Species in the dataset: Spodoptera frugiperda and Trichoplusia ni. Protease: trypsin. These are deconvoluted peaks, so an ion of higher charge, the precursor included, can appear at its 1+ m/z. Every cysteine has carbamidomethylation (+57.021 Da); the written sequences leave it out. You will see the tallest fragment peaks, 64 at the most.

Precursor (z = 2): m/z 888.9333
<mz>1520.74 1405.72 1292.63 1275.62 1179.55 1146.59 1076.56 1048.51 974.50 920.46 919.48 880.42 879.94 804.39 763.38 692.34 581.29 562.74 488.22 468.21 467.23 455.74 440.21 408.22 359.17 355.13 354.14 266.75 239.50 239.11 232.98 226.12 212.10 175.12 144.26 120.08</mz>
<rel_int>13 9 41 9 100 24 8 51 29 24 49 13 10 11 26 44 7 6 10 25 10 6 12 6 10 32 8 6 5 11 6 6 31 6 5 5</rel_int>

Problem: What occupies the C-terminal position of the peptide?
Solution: Arginine (R)

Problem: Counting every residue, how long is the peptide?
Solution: It contains 16 residues.

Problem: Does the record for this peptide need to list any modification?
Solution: None to report.

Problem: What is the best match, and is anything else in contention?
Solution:
#1 QQDLLMEGVAPGSFER: 0.99

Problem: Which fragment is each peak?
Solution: y1 (175.12), y6 (692.34), y7 (763.38), y10 (1048.51), y11 (1179.55), y12 (1292.63), y13 (1405.72), y14 (1520.74), b2-H2O (239.11), b3-H2O (354.14), b3-NH3 (355.13), b4-H2O (467.23), b4-NH3 (468.21), b5-NH3 (581.29), precursor-NH3++ (880.42), internal APG (226.12), immonium F (120.08)

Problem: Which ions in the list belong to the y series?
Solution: y1, y6, y7, y10, y11, y12, y13 and y14.

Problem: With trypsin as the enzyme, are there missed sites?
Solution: There are none.

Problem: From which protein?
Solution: FAD-dependent oxidoreductase domain-containing protein 1 (LOC113501368, A0A7E5WCZ6, Trichoplusia ni), residues 237 to 252.